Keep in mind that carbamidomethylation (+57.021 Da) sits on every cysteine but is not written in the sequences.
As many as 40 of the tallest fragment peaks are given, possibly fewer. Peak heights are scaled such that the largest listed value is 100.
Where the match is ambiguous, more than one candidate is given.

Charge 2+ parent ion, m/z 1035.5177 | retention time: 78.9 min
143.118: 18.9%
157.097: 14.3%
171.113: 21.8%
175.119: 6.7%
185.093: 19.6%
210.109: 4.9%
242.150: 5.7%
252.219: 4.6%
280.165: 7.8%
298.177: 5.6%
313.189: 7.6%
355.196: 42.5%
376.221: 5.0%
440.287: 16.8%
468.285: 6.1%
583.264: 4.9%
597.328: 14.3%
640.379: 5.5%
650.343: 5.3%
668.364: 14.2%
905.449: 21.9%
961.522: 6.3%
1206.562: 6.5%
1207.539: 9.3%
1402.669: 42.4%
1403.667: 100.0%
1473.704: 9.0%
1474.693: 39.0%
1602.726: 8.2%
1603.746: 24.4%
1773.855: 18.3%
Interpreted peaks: int LG-CO at 143.118, a2 at 157.097, int LG at 171.113, y1 at 175.119, b2 at 185.093, b3-H2O at 280.165, b3 at 298.177, b4 at 355.196, a5 at 440.287, b5 at 468.285, b6 at 597.328, b7 at 668.364, y9 at 905.449, y12 at 1206.562, y14 at 1402.669, y15 at 1473.704
Ranked matches:
- SPLGIEAPVGEDGVMLSGGER - 75%
- SPLGLEAPVGEDGVMLSGGER - 15%

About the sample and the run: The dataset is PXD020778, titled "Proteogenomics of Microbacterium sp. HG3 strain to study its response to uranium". This one is from Microbacterium sp. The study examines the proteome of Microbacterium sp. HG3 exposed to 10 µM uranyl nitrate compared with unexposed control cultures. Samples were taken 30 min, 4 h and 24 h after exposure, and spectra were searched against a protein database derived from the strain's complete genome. Sample conditions: strain: HG3. The digesting enzyme was trypsin. The data come from Q Exactive HF.